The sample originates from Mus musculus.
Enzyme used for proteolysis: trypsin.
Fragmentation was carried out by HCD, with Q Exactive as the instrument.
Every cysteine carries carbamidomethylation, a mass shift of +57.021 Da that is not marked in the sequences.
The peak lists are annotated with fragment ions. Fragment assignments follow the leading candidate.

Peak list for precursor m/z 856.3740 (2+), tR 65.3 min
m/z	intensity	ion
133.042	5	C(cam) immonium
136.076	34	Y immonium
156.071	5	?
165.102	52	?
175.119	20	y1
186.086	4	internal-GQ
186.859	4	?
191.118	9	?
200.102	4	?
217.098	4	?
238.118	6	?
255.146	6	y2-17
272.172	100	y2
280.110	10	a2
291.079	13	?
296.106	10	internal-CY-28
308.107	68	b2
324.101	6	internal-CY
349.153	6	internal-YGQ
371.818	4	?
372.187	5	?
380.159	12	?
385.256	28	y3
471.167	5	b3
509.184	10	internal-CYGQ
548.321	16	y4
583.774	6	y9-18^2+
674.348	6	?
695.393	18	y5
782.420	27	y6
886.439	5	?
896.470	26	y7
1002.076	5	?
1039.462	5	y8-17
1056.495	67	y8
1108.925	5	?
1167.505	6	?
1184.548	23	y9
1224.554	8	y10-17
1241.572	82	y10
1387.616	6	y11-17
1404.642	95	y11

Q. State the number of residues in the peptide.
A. It has 13 residues.

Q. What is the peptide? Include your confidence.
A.
1. FCYGQCNSFYIPR (99%)

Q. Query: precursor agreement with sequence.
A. The theoretical value, m/z 856.3714, yields a relative error of +3.0 ppm.